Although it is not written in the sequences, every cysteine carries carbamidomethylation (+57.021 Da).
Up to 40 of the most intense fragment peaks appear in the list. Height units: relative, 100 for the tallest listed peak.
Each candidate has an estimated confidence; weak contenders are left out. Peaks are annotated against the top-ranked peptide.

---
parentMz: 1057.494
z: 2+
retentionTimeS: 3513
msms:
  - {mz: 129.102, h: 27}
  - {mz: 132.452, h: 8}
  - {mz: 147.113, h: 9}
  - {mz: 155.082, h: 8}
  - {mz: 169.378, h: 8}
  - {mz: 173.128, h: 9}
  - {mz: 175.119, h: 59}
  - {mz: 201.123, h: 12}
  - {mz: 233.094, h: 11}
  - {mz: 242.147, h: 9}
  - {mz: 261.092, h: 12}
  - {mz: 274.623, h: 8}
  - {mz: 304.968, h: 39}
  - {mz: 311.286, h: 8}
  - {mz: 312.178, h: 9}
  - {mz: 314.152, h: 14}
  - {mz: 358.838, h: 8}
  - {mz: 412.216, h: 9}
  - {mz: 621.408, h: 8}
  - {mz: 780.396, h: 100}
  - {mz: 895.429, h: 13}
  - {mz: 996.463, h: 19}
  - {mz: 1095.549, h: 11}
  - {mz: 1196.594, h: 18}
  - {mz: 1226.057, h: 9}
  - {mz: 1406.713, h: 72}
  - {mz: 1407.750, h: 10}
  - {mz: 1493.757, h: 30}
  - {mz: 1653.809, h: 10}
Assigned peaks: [(175.119, "y1 +R"), (312.178, "y2 +H"), (780.396, "y6"), (895.429, "y7 +D"), (996.463, "y8 +T"), (1095.549, "y9 +V"), (1196.594, "y10 +T"), (1406.713, "y12 +PL"), (1493.757, "y13 +S"), (1653.809, "y14 +C"), (201.123, "b2 +VT"), (314.152, "b3-H2O"), (173.128, "a2"), (233.094, "int TM"), (261.092, "int ME")]
Candidate: VTMECSPLTVTDPIEEHR
ID confidence: 99%
Modifications: only the fixed ones
Backbone bonds with an ion: 11 of 17
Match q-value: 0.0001
Neutral mass: 2112.973 Da
Order taken from the database: V1-T2, M3-E4, P7-L8, P13-E16

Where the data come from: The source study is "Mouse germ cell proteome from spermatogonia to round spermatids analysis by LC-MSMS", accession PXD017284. Species of origin: Mus musculus. Sample details: material: male germ cells; fraction: fraction 1. Protease: trypsin. Run on Q Exactive HF, fragmented with HCD.